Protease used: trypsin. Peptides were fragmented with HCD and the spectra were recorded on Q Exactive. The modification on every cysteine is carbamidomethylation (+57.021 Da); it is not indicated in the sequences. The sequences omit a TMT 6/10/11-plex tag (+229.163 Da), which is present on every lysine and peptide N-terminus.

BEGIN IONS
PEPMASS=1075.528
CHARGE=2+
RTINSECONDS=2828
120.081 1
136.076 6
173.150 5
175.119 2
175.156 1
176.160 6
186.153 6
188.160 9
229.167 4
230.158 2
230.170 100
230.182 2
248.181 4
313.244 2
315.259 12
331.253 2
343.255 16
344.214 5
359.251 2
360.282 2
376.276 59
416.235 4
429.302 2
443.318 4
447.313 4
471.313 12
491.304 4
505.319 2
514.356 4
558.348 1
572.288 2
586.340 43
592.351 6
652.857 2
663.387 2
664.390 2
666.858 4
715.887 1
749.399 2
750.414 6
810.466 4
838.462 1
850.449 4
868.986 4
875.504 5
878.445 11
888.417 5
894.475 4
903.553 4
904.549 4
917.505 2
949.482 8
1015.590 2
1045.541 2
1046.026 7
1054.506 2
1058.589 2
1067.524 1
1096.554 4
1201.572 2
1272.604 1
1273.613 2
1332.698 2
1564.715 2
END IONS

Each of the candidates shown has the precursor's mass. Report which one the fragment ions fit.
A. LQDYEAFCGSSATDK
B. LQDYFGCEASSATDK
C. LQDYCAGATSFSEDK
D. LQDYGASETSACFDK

Answer: A, LQDYEAFCGSSATDK.

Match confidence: 99%
Annotation: 120.081 is imm(F); 136.076 is imm(Y); 230.170 is cleaved tag; 315.259 is a1; 343.255 is b1; 359.251 is y1-NH3; 376.276 is y1; 443.318 is a2; 471.313 is b2; 491.304 is y2; 558.348 is a3; 586.340 is b3; 592.351 is y3; 663.387 is y4; 749.399 is b4; 750.414 is y5; 850.449 is a5; 878.445 is b5; 894.475 is y7; 949.482 is b6; 1054.506 is y8; 1096.554 is b7; 1201.572 is y9; 1272.604 is y10; 1273.613 is y10+i; 1564.715 is y12